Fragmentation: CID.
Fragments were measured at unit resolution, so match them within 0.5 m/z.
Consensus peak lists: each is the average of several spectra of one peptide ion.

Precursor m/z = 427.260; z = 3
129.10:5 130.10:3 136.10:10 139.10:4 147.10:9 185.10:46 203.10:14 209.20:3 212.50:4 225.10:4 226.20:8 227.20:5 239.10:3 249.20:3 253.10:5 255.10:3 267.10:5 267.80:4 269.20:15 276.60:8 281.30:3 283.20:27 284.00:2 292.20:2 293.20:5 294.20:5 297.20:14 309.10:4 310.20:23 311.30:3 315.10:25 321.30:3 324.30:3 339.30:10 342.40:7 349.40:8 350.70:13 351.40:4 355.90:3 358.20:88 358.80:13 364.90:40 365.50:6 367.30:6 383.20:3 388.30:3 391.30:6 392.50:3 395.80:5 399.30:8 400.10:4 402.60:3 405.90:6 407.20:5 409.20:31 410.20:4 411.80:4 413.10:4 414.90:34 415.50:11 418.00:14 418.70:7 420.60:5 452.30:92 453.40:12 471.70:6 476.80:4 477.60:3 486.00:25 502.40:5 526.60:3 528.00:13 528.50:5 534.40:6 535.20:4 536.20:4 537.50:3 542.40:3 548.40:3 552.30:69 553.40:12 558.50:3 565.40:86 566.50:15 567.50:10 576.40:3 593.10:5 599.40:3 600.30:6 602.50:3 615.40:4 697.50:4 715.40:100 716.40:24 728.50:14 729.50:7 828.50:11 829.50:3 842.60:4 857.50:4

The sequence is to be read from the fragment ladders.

Since the precursor at m/z 427.260 has charge 3+, its neutral mass is 1278.758 Da.

The y ladder begins at 19.018 (water plus a proton) and is read from the C-terminus:
y1 147.10: +128.08 = K/Q
y2 310.20: +163.10 = Y
y4 552.30: +242.10 = a gap (could be E + L/I, or K/Q + N, in either order)
y5 715.40: +163.10 = Y
y6 828.50: +113.10 = L/I
Beyond the last y ion, up to the whole peptide (MH+): 451.27 = a stretch of undetermined residues

The b series goes from the N-terminus, and its starting value is a proton (1.007):
b2 226.20: +225.19 = a gap (could be K/Q + P, in either order)
b3 339.30: +113.10 = L/I
b4 452.30: +113.00 = L/I
b5 565.40: +113.10 = L/I
b6 728.50: +163.10 = Y
b7 857.50: +129.00 = E
From: last b ion; to: whole peptide (MH+ - H2O); difference: 404.25 = a stretch of undetermined residues

b 857.50 plus y 310.20 differs from the neutral mass plus two protons by 113.07 = L/I

Partial sequence: {225.19}LLLYELY(K/Q). L is written for L/I.

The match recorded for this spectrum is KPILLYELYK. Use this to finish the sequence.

KP weighs 225.148, for the gap of 225.19.
Its calculated mass is 1278.759 Da, and the precursor gives 1278.758.

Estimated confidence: 0.99
Fragment annotation: [(136.10, "immonium Y"), (147.10, "y1"), (226.20, "b2"), (283.20, "b5^2"), (310.20, "y2"), (339.30, "b3"), (358.20, "y5^2"), (364.90, "b6^2"), (414.90, "y6^2"), (452.30, "b4"), (453.40, "b4 isotope"), (486.00, "b8^2"), (528.00, "y8^2"), (552.30, "y4"), (553.40, "y4 isotope"), (565.40, "b5"), (566.50, "b5 isotope"), (715.40, "y5"), (716.40, "y5 isotope"), (728.50, "b6"), (729.50, "b6 isotope"), (828.50, "y6"), (829.50, "y6 isotope"), (857.50, "b7")]